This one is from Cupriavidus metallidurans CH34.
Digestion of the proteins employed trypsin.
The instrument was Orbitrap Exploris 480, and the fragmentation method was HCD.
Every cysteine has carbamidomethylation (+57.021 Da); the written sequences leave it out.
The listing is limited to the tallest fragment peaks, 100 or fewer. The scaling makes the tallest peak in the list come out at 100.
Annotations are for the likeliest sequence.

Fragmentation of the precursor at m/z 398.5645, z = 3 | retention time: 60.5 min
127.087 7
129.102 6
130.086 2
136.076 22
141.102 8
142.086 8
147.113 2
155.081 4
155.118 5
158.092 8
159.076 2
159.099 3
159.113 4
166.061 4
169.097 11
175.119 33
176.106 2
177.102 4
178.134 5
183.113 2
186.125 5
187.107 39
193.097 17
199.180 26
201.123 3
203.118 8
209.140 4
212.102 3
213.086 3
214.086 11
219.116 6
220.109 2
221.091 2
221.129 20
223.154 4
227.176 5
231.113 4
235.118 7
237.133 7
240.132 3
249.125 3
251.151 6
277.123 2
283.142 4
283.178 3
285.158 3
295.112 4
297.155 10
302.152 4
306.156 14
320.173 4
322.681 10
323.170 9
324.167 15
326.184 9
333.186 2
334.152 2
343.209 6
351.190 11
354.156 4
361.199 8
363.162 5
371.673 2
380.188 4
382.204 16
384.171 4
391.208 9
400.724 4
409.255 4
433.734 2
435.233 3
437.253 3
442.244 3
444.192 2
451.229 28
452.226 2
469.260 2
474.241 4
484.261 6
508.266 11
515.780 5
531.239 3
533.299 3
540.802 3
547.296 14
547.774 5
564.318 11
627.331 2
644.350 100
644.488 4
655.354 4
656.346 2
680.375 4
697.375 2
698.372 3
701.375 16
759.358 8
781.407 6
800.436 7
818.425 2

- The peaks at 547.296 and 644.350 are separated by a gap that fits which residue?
  It works out to 97.054, which fits proline (P) (residue mass 97.053).

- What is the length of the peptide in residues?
  Residues: 11.

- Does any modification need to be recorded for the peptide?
  None to report.

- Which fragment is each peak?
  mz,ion
175.119,y1 +R
343.209,y3 +PA
547.296,y5 +GF
644.350,y6 +P
322.681,y6(2+)
781.407,y7 +H
391.208,y7(2+)
484.261,y9(2+) +SV
540.802,y10(2+) +L
227.176,b2 +IL
158.092,y1-17
326.184,y3-17
237.133,y4-17(2+)
627.331,y6-17
199.180,a2
302.152,internal-PGF
306.156,internal-SVH-18
324.167,internal-SVH
437.253,internal-LSVH

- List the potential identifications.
  ILSVHPGFPAR
Confidence: confident, 99%

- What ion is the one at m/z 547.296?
  Ion: y5. m/z: 547.296. Corresponds to the last 5 residues (GFPAR), charge 1+.

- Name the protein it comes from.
  Extra-cytoplasmic solute receptor (Bug) (bug, Q1LEX3), residues 133 to 143.

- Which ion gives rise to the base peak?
  It is y6 at m/z 644.350: the last 6 residues (PGFPAR), charge 1+.